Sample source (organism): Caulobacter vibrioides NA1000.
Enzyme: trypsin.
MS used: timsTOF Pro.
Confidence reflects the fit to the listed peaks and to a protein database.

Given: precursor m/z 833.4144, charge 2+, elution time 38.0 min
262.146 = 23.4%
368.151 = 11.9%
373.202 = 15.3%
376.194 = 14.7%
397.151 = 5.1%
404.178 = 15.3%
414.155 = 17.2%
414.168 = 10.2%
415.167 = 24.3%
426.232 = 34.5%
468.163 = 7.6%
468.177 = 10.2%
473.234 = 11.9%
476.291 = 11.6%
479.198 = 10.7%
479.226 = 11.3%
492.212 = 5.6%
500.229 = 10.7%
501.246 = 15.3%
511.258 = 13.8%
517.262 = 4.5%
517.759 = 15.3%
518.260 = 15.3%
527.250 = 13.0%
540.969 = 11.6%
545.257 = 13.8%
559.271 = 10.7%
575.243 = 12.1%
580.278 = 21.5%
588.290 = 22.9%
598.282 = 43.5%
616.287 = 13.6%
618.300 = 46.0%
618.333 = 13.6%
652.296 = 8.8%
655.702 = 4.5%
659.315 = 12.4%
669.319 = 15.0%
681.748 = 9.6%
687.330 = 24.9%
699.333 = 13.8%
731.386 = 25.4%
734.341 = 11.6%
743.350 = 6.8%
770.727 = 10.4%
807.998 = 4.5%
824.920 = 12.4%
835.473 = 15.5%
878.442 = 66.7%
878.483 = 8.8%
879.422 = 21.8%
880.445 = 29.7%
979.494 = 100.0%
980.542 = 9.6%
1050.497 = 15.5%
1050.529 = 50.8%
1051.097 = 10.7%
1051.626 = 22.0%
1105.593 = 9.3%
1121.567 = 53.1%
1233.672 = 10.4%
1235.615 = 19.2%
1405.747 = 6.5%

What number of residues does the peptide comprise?
A total of 16 residues.

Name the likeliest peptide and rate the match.
* GADSTLAATFLNQNSR, 99%

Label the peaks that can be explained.
262.15 y2; 376.19 y3; 414.17 b5-H2O; 517.26 y9-NH3++; 527.25 b6-H2O; 545.26 b6; 598.28 b7-H2O; 616.29 b7; 618.30 y5; 669.32 b8-H2O; 687.33 b8; 731.39 y6; 878.44 y7; 979.49 y8; 1050.53 y9; 1121.57 y10

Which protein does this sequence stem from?
Autotransporter protein (CCNA_00290, A0A0H3C5K7), residues 744 to 759.

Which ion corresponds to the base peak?
Assignment for m/z 979.494: y8, i.e. the last 8 residues (TFLNQNSR), charge 1+.

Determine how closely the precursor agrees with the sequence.
The error is +1.5 ppm relative to the theoretical m/z of 833.4132.

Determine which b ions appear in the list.
b6, b7 and b8.